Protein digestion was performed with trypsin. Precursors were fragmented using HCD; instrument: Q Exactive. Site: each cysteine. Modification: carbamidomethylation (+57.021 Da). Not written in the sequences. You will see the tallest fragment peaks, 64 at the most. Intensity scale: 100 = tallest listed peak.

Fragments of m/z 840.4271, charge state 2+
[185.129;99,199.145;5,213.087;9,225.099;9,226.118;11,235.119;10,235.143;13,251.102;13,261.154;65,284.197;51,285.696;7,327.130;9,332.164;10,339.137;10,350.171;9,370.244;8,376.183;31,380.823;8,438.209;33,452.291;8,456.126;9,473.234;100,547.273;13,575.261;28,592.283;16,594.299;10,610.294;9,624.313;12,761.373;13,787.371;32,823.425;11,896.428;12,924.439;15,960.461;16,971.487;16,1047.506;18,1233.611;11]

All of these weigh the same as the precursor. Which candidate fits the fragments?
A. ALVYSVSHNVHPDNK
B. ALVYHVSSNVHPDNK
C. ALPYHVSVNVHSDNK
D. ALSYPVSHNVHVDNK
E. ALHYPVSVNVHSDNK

Best fit: A

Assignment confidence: 99%
Annotation:
261.15: y2
376.18: y3
473.23: y4
610.29: y5
960.46: y8
1047.51: y9
1233.61: y11
185.13: b2
284.20: b3
971.49: b9
592.28: y5-H2O
213.09: int(PD)
225.10: int(SH)
235.12: int(HP)
251.10: int(YS)
327.13: int(PDN)
350.17: int(VYS)
438.21: int(VSHN)